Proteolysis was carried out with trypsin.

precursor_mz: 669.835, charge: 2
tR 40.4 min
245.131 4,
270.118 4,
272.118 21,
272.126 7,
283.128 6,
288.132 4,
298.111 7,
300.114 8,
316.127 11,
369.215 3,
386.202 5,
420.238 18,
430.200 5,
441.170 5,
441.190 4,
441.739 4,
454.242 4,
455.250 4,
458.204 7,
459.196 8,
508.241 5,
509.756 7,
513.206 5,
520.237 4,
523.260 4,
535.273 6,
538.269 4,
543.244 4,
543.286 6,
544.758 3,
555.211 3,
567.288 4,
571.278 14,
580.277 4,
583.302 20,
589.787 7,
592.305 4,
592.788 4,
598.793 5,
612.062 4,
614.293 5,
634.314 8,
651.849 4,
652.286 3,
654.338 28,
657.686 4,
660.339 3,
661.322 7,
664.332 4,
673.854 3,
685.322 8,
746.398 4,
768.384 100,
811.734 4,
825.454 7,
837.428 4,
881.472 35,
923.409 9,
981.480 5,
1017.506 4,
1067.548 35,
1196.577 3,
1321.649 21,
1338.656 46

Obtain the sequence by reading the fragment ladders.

Precursor m/z 669.835 at 2+ works out to 1337.655 Da neutral mass.

With water plus a proton (19.018) as the starting point, the y ladder from the C-terminus reads:
y? 420.238: +401.220 = a gap, left open
y? 583.302: +163.064 = Y
y? 654.338: +71.036 = A
y? 768.384: +114.046 = N
y? 881.472: +113.088 = L/I
y? 1067.548: +186.076 = W
y? 1196.577: +129.029 = E
Subtract the last y ion from the whole peptide (MH+): 142.09 = a gap consistent with A + A

The b series is read from the N-terminus and starts from a proton (1.007):
b? 272.126: +271.119 = possibly D + R
b? 458.204: +186.078 = W
b? 571.278: +113.074 = L/I
b? 685.322: +114.044 = N

Sequence with mass gaps: [142.09 Da]EWLNAY[401.220 Da]. Any L could be I.

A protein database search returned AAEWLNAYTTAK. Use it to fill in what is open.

- AA: calculated 142.074, observed 142.09
- TTAK: calculated 401.227, observed 401.220
The whole peptide comes to 1337.662 Da, against 1337.655 measured.

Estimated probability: 99%
Assignments: 272.126: b3; 288.132: int. EW-CO; 316.127: int. EW; 420.238: y4; 458.204: b4; 543.286: a5; 571.278: b5; 583.302: y5; 589.787: y10-H2O^2+; 598.793: y10^2+; 634.314: y11^2+; 654.338: y6; 661.322: p-NH3^2+; 685.322: b6; 768.384: y7; 881.472: y8; 1067.548: y9; 1196.577: y10; 1338.656: p